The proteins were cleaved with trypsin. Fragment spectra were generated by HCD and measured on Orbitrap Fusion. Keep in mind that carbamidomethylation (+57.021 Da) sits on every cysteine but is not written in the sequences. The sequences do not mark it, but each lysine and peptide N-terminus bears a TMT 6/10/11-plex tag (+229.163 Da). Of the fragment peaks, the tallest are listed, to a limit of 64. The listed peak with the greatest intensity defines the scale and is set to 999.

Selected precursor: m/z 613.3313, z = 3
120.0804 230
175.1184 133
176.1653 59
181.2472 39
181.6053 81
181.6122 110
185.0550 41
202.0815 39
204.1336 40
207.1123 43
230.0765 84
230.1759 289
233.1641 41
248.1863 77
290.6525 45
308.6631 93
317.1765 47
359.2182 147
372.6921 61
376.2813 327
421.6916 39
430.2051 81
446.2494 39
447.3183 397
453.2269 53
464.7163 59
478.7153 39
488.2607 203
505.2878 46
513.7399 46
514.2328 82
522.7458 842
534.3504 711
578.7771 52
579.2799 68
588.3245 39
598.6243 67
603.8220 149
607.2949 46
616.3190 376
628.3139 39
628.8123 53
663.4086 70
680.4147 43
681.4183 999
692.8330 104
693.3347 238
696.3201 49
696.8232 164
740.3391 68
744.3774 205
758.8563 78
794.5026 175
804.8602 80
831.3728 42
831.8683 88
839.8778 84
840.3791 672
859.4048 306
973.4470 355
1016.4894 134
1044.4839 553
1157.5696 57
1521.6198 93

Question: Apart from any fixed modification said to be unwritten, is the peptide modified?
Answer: No.

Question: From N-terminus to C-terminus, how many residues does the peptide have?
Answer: It has 12 residues.

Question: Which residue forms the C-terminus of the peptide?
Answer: K, that is, lysine.

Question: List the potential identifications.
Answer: EEQQDNAIFSAK, probability 99%

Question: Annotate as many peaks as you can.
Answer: y1 (376.28), y2 (447.32), y3 (534.35), y4 (681.42), y5 (794.50), b1 (359.22), b2 (488.26), b3 (616.32), b4 (744.38), b5 (859.40), b6 (973.45), b7 (1044.48), b8 (1157.57), y4-H2O (663.41), a3 (588.32), a7 (1016.49), internal-DN (230.08), immonium F (120.08)

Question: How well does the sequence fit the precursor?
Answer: Taking 613.3281 as the calculated m/z, the error equals +5.3 ppm.

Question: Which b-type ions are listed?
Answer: b1, b2, b3, b4, b5, b6, b7 and b8.

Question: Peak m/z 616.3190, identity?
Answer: The identity of the m/z 616.3190 peak is b3: the first 3 residues (EEQ), charge 1+.

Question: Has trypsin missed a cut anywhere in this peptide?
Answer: No.